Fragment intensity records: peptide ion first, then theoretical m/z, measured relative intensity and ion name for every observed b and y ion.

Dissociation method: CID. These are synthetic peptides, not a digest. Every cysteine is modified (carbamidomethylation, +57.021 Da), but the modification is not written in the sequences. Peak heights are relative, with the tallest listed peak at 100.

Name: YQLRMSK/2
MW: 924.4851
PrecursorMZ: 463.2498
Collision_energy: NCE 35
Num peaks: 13
147.113 7 y1
234.145 5 y2
292.129 36 b2
365.185 5 y3
381.718 19 y6^2
390.197 5 b6^2
405.213 4 b3
521.286 17 y4
561.314 9 b4
634.370 100 y5
692.355 13 b5
762.429 12 y6
779.387 35 b6

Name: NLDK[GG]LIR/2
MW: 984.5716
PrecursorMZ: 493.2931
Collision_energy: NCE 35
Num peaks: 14
175.119 20 y1
228.134 21 b2
288.203 31 y2
322.216 2 y4^2
343.161 5 b3
379.730 10 y5^2
401.287 25 y3
436.272 64 y6^2
585.299 6 b4
643.425 24 y4
698.383 14 b5
758.452 100 y5
811.467 24 b6
871.536 2 y6

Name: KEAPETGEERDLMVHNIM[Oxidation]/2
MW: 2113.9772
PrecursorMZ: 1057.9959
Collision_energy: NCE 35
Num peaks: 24
530.239 7 y4
555.277 2 b5
629.308 3 y5
760.348 3 y6
842.389 2 b8
845.382 2 y14^2
861.909 12 b15^2
873.432 4 y7
893.909 13 y15^2
918.931 16 b16^2
929.427 12 y16^2
971.432 2 b9
975.473 36 b17^2
993.948 100 y17^2
1127.533 1 b10
1144.560 1 y9
1242.560 6 b11
1273.603 2 y10
1355.644 3 b12
1486.684 3 b13
1560.714 2 y13
1585.753 9 b14
1722.812 3 b15
1786.810 1 y15

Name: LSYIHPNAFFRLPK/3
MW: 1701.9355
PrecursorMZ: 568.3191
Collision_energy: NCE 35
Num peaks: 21
201.123 6 b2
244.166 2 y2
364.187 5 b3
404.247 1 y6^2
439.766 1 y7^2
477.271 3 b4
496.787 3 y8^2
513.351 2 y4
522.269 3 b9^2
545.314 41 y9^2
614.330 52 b5
660.419 3 y5
670.385 35 y11^2
673.854 2 b11^2
730.396 5 b12^2
751.917 100 y12^2
778.922 5 b13^2
795.433 72 y13^2
807.488 2 y6
825.425 2 b7
1089.620 3 y9

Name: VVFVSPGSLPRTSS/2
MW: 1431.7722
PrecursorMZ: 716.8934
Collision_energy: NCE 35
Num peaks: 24
346.213 15 b3
445.281 11 b4
450.231 1 y4
451.241 8 y9^2
494.757 9 y10^2
532.313 19 b5
544.291 2 y11^2
547.283 35 y5
617.825 43 y12^2
620.856 2 b12^2
629.366 3 b6
660.367 10 y6
664.372 9 b13^2
667.359 2 y13^2
686.387 3 b7
747.400 4 y7
773.419 5 b8
804.421 6 y8
886.503 20 b9
901.474 100 y9
988.506 63 y10
1087.574 11 y11
1139.657 1 b11
1234.643 8 y12

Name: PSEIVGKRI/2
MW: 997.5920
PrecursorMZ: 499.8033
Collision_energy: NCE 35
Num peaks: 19
185.092 12 b2
286.698 5 y5^2
288.203 11 y2
314.135 36 b3
343.240 5 y6^2
407.761 27 y7^2
416.298 11 y3
427.219 41 b4
434.256 50 b8^2
451.277 55 y8^2
473.319 100 y4
526.287 17 b5
572.388 98 y5
583.309 2 b6
685.472 58 y6
711.404 5 b7
814.515 36 y7
867.505 2 b8
901.547 23 y8

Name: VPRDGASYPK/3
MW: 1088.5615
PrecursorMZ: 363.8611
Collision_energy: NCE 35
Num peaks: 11
234.632 4 b4^2
244.166 3 y2
247.634 3 y4^2
298.661 3 b6^2
342.177 1 b7^2
353.230 1 b3
407.229 2 y3
447.227 9 y8^2
494.261 6 y4
495.754 100 y9^2
596.315 1 b6

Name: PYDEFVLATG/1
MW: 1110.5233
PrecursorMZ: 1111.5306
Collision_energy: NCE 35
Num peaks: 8
376.150 28 b3
505.193 17 b4
607.345 1 y6
652.261 23 b5
751.330 60 b6
864.414 67 b7
935.451 100 b8
1036.499 68 b9

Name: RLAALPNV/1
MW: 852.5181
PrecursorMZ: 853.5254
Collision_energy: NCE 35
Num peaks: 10
270.192 8 b2
329.182 50 y3
341.230 13 b3
412.267 40 b4
442.266 10 y4
525.351 82 b5
584.340 1 y6
622.404 24 b6
697.424 6 y7
736.446 100 b7

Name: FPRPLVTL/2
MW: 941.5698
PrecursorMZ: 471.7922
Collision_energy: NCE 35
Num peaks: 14
233.150 55 y2
245.128 3 b2
332.218 3 y3
355.721 5 b6^2
398.258 8 y7^2
401.230 7 b3
406.245 89 b7^2
445.302 1 y4
542.355 6 y5
611.366 9 b5
698.456 3 y6
710.435 100 b6
795.509 2 y7
811.482 32 b7

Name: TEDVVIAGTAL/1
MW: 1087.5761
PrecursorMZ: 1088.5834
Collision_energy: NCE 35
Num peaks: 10
544.261 5 b5
545.329 10 y6
644.398 2 y7
657.345 19 b6
728.383 26 b7
743.466 2 y8
785.404 12 b8
858.493 10 y9
886.452 67 b9
957.489 100 b10